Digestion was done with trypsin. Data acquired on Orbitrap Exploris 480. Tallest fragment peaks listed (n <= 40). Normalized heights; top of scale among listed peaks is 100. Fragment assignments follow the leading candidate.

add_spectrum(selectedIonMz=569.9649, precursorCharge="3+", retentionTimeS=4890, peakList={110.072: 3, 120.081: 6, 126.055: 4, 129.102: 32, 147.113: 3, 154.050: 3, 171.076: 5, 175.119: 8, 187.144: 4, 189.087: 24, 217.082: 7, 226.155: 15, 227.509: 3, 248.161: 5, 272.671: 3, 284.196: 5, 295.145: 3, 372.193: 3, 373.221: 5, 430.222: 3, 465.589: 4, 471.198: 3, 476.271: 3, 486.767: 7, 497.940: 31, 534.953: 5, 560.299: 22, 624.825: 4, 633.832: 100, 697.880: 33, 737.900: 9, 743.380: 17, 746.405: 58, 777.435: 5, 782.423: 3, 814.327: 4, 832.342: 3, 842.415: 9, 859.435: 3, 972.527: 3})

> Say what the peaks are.
120.081 -> imm. F, 175.119 -> y_1, 189.087 -> a_2, 217.082 -> b_2, 226.155 -> PK internal, 272.671 -> y_4²⁺, 295.145 -> FF internal, 373.221 -> PKF internal, 430.222 -> y_7²⁺, 465.589 -> y_11³⁺, 486.767 -> y_8²⁺, 497.940 -> y_12³⁺, 560.299 -> y_9²⁺, 624.825 -> y_10-H2O²⁺, 633.832 -> y_10²⁺, 697.880 -> y_11²⁺, 737.900 -> y_12-NH3²⁺, 746.405 -> y_12²⁺, 842.415 -> y_7-NH3, 859.435 -> y_7, 972.527 -> y_8

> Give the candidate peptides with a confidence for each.
- SEPKFFLGEENRVR - confident, 99%